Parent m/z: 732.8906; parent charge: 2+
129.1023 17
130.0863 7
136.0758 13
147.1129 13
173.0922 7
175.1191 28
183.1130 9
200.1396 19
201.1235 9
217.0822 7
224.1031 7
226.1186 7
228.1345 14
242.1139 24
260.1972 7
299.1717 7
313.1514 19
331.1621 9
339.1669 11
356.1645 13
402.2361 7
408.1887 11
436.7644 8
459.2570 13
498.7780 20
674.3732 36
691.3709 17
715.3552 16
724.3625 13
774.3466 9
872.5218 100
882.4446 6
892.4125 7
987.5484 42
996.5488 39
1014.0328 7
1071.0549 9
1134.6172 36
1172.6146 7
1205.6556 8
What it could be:
1. ASTAFDPSTVLLSR - 90%
Modifications: none
Formula: C64H105N17O22
Error: +3.2 ppm
Bond coverage: 5 of 13
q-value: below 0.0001
Order not fixed by the main ion series: A1-T3, P7-S13
What each peak is: TA internal 173.0922, y1 175.1191, TV-H2O internal 183.1130, TV internal 201.1235, b3-H2O 242.1139, b4-H2O 313.1514, b4 331.1621, y8++ 436.7644, y8 872.5218, y9 987.5484, y10 1134.6172, y11 1205.6556

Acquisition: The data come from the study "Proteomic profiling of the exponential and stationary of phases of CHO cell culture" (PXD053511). The sample was taken from Cricetulus griseus. Recorded for this sample: strain: CHO-K1GS (non-antibody producing); material: cell pellet; medium: CD FortiCHO with 4 mM L-glutamine; treatment: cycloheximide before harvest; dose: 100 µg/ml for 5 min; time: 96 h (exponential phase). The protease used was trypsin. Which instrument and fragmentation? Orbitrap Eclipse and HCD.